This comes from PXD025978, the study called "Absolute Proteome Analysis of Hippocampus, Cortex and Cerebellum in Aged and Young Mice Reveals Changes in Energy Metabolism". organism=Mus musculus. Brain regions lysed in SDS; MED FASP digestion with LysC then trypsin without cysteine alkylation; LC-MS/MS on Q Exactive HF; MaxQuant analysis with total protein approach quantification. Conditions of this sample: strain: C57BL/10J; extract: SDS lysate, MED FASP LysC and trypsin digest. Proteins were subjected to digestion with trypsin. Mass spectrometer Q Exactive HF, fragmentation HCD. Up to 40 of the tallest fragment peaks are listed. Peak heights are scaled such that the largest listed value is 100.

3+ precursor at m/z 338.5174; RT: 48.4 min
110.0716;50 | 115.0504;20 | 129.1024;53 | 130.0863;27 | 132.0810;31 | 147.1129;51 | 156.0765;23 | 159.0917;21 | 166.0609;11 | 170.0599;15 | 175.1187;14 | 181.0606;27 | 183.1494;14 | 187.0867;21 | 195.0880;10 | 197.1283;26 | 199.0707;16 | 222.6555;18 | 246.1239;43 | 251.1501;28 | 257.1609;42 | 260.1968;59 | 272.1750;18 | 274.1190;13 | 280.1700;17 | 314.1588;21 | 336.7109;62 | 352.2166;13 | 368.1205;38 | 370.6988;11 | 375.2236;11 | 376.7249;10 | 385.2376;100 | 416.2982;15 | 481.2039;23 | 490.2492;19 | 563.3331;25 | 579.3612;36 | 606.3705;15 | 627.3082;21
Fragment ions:
y_1 +R 175.1187
y_3(2+) +RL 222.6555
y_4(2+) +D 280.1700
y_5(2+) +L 336.7109
y_6(2+) +P 385.2376
y_6(3+) 257.1609
y_6-NH3(2+) 376.7249
Proposed peptide: EDPLDRLR
Estimated probability: 0.99
Modified residues: none
Precursor mass error: +0.2 ppm
Explained intensity: 24%
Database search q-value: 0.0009
Protein match: Rho GTPase-activating protein 21 (Arhgap21, Q6DFV3)
Taxon: Mus musculus
Neutral mass: 1012.530 Da
Order not shown by the fragments: E1-D2, R6-L7